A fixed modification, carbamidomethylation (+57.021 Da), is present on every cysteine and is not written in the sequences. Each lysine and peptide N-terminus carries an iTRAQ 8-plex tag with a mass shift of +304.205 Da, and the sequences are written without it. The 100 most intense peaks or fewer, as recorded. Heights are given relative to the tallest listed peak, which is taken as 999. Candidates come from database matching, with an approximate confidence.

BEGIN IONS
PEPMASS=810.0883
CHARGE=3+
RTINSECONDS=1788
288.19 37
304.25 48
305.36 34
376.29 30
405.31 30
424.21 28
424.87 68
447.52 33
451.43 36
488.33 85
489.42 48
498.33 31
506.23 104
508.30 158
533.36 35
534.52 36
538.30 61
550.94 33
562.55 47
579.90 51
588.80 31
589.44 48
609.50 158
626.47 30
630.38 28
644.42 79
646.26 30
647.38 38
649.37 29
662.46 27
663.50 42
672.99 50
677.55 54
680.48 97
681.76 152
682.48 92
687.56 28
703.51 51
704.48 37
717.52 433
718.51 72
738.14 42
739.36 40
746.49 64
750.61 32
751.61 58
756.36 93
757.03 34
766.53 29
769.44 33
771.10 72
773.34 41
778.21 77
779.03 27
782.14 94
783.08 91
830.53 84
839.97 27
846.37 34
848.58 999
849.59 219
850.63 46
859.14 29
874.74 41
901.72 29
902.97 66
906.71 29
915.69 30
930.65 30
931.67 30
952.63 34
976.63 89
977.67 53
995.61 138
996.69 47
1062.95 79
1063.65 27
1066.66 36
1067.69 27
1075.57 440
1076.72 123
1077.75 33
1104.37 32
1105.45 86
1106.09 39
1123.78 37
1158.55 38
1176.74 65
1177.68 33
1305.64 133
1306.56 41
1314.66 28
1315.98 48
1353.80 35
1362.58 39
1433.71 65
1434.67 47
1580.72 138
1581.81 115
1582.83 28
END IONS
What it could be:
- AASQQDAVTEGAM(ox)PAATGK (confidence 0.99)
Modified residues: oxidation on M13
Elemental formula: C87[13C]14H170N28[15N]2O36S
Cleavages seen: 12 of 18
Order not fixed by the main ion series: A1-A7
Fragment matches: 451.43 (y1), 506.23 (a3), 508.30 (y2), 562.55 (y9^2), 609.50 (y3), 677.55 (y11^2), 680.48 (y4), 681.76 (b11^2), 717.52 (b12^2), 751.61 (y5), 782.14 (b13-H2O^2), 830.53 (y6-H2O or b14-H2O^2), 848.58 (y6), 849.59 (y6 iso1), 976.63 (b7), 995.61 (y7), 996.69 (y7 iso1), 1066.66 (y8), 1067.69 (y8 iso1), 1075.57 (b8), 1076.72 (b8 iso1), 1123.78 (y9), 1176.74 (b9), 1177.68 (b9 iso1), 1305.64 (b10), 1306.56 (b10 iso1), 1353.80 (y11), 1362.58 (b11), 1433.71 (b12), 1434.67 (b12 iso1), 1580.72 (b13), 1581.81 (b13 iso1)

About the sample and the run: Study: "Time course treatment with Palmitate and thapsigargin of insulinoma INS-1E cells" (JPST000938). organism=Rattus rattus. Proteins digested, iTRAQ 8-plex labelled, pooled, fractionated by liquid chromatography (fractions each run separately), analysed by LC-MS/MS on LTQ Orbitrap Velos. Digestion was done with trypsin. The mass spectrometer used was LTQ Orbitrap Velos, with CID as the fragmentation method. Fragment tolerance: 0.5 m/z.